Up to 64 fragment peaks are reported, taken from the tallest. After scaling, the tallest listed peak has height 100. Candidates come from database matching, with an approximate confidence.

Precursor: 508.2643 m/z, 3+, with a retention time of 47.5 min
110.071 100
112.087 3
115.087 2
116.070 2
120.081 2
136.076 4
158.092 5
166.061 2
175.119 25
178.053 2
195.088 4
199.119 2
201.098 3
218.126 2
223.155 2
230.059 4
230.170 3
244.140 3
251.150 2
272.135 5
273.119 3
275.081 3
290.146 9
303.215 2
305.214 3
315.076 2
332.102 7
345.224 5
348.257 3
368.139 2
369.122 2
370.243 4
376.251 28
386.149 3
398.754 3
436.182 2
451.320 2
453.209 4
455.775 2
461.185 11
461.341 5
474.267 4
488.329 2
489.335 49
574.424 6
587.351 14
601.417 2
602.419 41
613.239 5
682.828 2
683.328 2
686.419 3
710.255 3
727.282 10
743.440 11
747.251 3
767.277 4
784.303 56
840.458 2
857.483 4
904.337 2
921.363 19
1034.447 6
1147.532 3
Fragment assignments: y1 at 175.119 | y2 at 290.146 | y3 at 453.209 | y4 at 613.239 | y5 at 727.282 | y6 at 784.303 | y7 at 921.363 | y7²⁺ at 461.185 | y8 at 1034.447 | y9 at 1147.532 | b1 at 376.251 | b2 at 489.335 | b3 at 602.419 | b4²⁺ at 370.243 | b5²⁺ at 398.754 | b6²⁺ at 455.775 | y1-NH3 at 158.092 | y2-H2O at 272.135 | y2-NH3 at 273.119 | y3-NH3 at 436.182 | y5-NH3 at 710.255 | y6-NH3 at 767.277 | y7-NH3 at 904.337 | a1 at 348.257 | a2 at 461.341 | a3 at 574.424 | HG internal at 195.088 | LH-CO internal at 223.155 | LH internal at 251.150 | NC[+57.0215] internal at 275.081 | GNC[+57.0215] internal at 332.102 | H immonium at 110.071 | R-NH3 immonium at 112.087 | Y immonium at 136.076 | whole tag at 305.214
Likeliest peptide: [+304.2071]-ALLHGNC[+57.0215]YN[+0.9840]R
Certainty: 99%
Mods: a TMTpro tag on the N-terminus, carbamidomethylation on C7 and deamidation on N9; Molecular formula: C59[13C]7H104N18[15N]2O19S; Monoisotopic mass: 1521.7683 Da; Mass error: +1.8 ppm; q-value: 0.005; Source protein: Carnitine O-palmitoyltransferase 1, muscle isoform (Cpt1b, Q924X2); Residues: 442-451; Organism: Mus musculus; Measured neutral mass: 1521.771 Da

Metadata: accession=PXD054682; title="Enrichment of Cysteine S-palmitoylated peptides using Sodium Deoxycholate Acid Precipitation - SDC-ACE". Species in the dataset: Acyrthosiphon pisum and Mus musculus. Experimental condition: material: tissue membrane protein fraction (pooled TMT mix of six tissues); tmt channels: kidney, heart, brain, liver, brown adipose tissue, white adipose tissue (2 replicates each), tissue mixture; extract: SDC-ACE enriched de-palmitoylated peptides; method: TMTpro labelling, high pH RP fractionation, Orbitrap Exploris 480, HCD; fraction: high pH fraction 04. The peptides result from digestion with trypsin. Fragmentation method: HCD.